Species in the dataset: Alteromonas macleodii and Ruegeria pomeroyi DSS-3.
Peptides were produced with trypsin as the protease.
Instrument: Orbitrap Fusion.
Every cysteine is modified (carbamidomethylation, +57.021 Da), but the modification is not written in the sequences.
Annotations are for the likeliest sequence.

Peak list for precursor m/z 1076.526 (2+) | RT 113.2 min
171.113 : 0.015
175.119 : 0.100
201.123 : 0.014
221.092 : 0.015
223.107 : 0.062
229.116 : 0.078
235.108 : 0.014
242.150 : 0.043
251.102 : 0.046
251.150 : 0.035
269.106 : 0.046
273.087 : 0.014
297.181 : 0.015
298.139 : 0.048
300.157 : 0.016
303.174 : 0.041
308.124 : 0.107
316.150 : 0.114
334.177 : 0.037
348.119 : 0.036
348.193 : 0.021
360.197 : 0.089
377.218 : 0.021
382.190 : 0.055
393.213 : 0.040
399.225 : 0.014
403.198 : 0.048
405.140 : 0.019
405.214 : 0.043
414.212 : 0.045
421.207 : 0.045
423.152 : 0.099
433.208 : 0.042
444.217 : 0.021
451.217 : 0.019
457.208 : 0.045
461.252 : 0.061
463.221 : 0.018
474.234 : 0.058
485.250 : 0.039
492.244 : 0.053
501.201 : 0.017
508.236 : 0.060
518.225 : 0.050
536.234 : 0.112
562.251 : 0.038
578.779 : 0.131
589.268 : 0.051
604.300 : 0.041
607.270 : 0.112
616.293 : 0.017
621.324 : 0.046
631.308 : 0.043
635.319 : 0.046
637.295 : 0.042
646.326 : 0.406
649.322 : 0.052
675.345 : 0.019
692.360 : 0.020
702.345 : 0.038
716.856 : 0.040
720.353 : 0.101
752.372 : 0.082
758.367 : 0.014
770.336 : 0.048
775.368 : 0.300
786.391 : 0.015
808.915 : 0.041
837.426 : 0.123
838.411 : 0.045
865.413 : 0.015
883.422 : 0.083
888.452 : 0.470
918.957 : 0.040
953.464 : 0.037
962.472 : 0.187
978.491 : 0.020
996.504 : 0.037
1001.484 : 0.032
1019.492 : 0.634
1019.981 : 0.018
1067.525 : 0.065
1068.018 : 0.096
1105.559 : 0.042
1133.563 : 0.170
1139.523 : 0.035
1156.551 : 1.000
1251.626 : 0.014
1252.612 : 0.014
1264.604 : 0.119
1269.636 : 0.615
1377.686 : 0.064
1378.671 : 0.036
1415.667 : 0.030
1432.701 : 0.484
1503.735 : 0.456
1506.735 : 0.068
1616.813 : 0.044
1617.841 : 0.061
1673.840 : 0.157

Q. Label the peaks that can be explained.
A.
y11	1156.551
y10	1019.492
y12	1269.636
y13	1432.701
y9	888.452
y14	1503.735
y7	646.326
y8	775.368
y18^2+	962.472
b10	1133.563
y16	1673.840
y11^2+	578.779
y16^2+	837.426
b11	1264.604
b3	316.150
b5	536.234
int SYG	308.124
b7	720.353
y1	175.119
int DSYG	423.152
precursor-NH3^2+	1068.018
y4	360.197
b8	883.422
y14^2+	752.372
b2	229.116
b13	1506.735
precursor-H2O^2+	1067.525
b12	1377.686
int SY-CO	223.107
int LHM	382.190
b6	649.322
b5-H2O	518.225
b3-H2O	298.139
y12^2+	635.319
a6	621.324
int SY	251.102
int HM	269.106
int YLH	414.212
int SYGL	421.207
y15	1616.813
int YGLA	405.214
b6-H2O	631.308
int GLA	242.150
a10	1105.559
y15^2+	808.915
y3	303.174
y13^2+	716.856
y17^2+	918.957
int AYLH	485.250
b7-H2O	702.345
b9	996.504
int YGL	334.177
y18-H2O^2+	953.464
int LH	251.150
y11-NH3	1139.523
y10-H2O	1001.484
y13-NH3	1415.667
int LAY	348.193
y5-NH3	444.217
b9-H2O	978.491
a7	692.360
y19^2+	1019.981
int IEG	300.157
int YG	221.092
b8-H2O	865.413
int GL	171.113
a2	201.123
y12-H2O	1251.626
y12-NH3	1252.612
int AY	235.108

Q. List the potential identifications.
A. LDSYGLAYLHMIEGQTGGAR
Confidence: 99%

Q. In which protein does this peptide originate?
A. NADH-dependent flavin oxidoreductase, Oye family (SPO2615, Q5LQ81, Ruegeria pomeroyi), residues 254 to 273.